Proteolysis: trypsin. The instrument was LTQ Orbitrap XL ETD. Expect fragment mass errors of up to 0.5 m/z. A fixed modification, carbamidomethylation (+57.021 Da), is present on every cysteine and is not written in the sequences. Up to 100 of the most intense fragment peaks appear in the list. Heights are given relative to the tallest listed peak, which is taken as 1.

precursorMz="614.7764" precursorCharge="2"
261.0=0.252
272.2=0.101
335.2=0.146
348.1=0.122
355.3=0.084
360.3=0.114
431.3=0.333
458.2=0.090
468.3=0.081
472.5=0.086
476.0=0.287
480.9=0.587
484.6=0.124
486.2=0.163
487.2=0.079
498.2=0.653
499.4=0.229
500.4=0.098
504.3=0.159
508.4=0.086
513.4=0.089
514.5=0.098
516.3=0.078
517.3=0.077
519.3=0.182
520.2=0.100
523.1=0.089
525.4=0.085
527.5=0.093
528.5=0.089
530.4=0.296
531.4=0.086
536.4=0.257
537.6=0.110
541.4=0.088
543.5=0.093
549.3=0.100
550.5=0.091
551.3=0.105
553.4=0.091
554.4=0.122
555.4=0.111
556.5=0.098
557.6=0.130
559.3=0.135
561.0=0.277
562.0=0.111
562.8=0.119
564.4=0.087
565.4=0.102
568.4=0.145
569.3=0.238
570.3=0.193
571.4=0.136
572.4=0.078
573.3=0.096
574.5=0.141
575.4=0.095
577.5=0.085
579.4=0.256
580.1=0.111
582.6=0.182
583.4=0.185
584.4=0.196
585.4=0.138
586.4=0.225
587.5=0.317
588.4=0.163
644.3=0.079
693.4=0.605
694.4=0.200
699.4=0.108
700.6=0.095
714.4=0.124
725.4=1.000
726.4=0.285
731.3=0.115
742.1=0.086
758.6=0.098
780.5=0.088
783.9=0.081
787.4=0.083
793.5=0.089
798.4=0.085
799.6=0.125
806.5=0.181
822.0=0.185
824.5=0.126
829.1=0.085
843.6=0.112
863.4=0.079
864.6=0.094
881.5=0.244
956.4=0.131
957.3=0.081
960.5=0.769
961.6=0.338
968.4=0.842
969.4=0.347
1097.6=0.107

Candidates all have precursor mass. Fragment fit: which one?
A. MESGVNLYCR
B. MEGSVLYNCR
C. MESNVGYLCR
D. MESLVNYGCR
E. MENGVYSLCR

It is A, MESGVNLYCR. Matched b and y ions: 13 for A, 10 for B, 9 for C, 9 for D and 8 for E.

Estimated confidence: 0.99
Peak labels:
| m/z | ion |
|---|---|
| 335.2 | y2 |
| 348.1 | b3 |
| 486.2 | b5-H2O |
| 498.2 | y3 |
| 499.4 | y3 13C |
| 504.3 | b5 |
| 725.4 | y5 |
| 726.4 | y5 13C |
| 731.3 | b7 |
| 824.5 | y6 |
| 863.4 | y7-H2O |
| 881.5 | y7 |
| 968.4 | y8 |
| 969.4 | y8 13C |
| 1097.6 | y9 |